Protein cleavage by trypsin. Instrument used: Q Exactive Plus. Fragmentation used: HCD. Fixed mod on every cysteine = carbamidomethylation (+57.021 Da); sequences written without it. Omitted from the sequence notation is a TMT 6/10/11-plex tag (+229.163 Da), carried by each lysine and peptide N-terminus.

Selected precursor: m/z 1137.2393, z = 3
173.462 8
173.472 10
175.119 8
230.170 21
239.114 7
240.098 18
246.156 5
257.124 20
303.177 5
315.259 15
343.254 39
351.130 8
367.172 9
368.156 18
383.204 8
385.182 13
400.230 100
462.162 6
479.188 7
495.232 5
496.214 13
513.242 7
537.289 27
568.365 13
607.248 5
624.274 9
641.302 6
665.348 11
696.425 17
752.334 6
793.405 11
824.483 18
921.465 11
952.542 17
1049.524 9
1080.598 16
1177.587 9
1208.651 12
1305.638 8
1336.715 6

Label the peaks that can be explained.
y1 (175.119), y2 (246.156), y3 (303.177), y4 (400.230), y5 (537.289), y6 (665.348), y7 (793.405), y8 (921.465), y9 (1049.524), y10 (1177.587), y11 (1305.638), b1 (343.254), b3 (568.365), b4 (696.425), b5 (824.483), b6 (952.542), b7 (1080.598), b8 (1208.651), b9 (1336.715), y4-NH3 (383.204), a1 (315.259), int(QQ) (257.124), int(QQQ) (385.182), int(QQQQ) (513.242), intact tag (230.170)

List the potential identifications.
1) LPQQQQQQQQQQQQQQQQQQQHPGAR [0.99]

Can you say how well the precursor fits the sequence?
Calc. m/z 1137.2388, error +0.4 ppm.

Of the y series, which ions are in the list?
y1, y2, y3, y4, y5, y6, y7, y8, y9, y10 and y11.